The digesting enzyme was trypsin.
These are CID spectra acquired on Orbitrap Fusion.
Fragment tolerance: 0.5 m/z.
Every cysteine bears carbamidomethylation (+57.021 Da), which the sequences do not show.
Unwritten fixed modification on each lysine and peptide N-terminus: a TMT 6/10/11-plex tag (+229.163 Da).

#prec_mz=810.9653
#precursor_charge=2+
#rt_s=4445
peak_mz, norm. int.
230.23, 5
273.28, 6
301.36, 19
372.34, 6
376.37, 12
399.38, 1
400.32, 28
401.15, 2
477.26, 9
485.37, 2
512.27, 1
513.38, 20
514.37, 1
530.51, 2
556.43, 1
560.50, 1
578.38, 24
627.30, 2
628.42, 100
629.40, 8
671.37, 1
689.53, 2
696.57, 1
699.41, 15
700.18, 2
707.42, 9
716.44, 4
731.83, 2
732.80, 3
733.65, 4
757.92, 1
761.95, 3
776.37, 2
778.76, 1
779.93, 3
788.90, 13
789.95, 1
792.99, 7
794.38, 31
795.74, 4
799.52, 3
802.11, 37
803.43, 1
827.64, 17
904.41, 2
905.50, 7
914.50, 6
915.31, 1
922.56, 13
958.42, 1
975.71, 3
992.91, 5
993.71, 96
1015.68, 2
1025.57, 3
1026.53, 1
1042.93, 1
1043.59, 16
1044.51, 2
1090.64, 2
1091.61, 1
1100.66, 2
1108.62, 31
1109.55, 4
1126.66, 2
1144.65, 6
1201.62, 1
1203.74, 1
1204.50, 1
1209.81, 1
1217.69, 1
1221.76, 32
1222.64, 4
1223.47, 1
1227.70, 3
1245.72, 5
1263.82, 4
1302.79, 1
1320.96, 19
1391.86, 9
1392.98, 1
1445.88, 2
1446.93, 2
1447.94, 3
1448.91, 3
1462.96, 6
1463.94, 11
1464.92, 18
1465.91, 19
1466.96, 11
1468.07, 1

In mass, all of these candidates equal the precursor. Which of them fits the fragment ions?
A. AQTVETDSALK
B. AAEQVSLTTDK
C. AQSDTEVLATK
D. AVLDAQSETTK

D, namely AVLDAQSETTK.

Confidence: secure
Fragment ions: a1 273.28, b1 301.36, a2 372.34, y1 376.37, b2 400.32, b2+i 401.15, y2 477.26, b3 513.38, b3+i 514.37, y3 578.38, b4 628.42, b4+i 629.40, y4-H2O 689.53, b5 699.41, y4 707.42, y5 794.38, a6 799.52, precursor-H2O(2+) 802.11, b6 827.64, y6-NH3 905.50, b7 914.50, b7+i 915.31, y6 922.56, y7-H2O 975.71, y7 993.71, b8-H2O 1025.57, b8 1043.59, b8+i 1044.51, y8-H2O 1090.64, y8 1108.62, y8+i 1109.55, b9-H2O 1126.66, b9 1144.65, y9 1221.76, y9+i 1222.64, b10-H2O 1227.70, b10 1245.72, y10 1320.96